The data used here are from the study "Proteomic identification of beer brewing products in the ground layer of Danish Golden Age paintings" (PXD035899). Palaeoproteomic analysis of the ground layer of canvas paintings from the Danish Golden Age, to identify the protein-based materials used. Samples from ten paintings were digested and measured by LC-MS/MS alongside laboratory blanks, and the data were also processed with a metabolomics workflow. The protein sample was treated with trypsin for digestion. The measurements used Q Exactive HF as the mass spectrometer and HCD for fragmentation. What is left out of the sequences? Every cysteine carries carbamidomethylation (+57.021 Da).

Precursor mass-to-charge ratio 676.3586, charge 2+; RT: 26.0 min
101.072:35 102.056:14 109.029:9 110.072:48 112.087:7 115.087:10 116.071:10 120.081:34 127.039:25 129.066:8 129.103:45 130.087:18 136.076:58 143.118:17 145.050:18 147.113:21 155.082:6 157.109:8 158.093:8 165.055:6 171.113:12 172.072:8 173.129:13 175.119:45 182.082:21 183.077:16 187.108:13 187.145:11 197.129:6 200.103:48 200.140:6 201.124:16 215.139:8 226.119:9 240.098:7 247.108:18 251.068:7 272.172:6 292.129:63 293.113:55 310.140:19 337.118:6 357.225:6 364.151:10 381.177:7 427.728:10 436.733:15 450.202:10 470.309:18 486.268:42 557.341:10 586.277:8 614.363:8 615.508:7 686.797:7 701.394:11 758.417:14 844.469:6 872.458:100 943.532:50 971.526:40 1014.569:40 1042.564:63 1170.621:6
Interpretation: RVTISGSGNVAQY
Confidence in the match: 99%
Other possibilities: none
Modifications: none | Formula: C57H94N18O20 | Calculated monoisotopic mass: 1350.6892 Da | Precursor mass error: +10.0 ppm | Matched intensity: 55% | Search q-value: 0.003 | Cleavage: one end was not made by the enzyme | Order taken from the database: R1-T3
Peak annotations: 182.082: y_1 | 310.140: y_2 | 381.177: y_3 | 357.225: b_3 | 470.309: b_4 | 557.341: b_5 | 614.363: b_6 | 701.394: b_7 | 758.417: b_8 | 872.458: b_9 | 436.733: b_9²⁺ | 971.526: b_10 | 486.268: b_10²⁺ | 1042.564: b_11 | 1170.621: b_12 | 292.129: y_2-H2O | 293.113: y_2-NH3 | 364.151: y_3-NH3 | 427.728: b_9-H2O²⁺ | 844.469: a_9 | 943.532: a_10 | 1014.569: a_11 | 101.072: Q immonium | 112.087: R-NH3 immonium | 136.076: Y immonium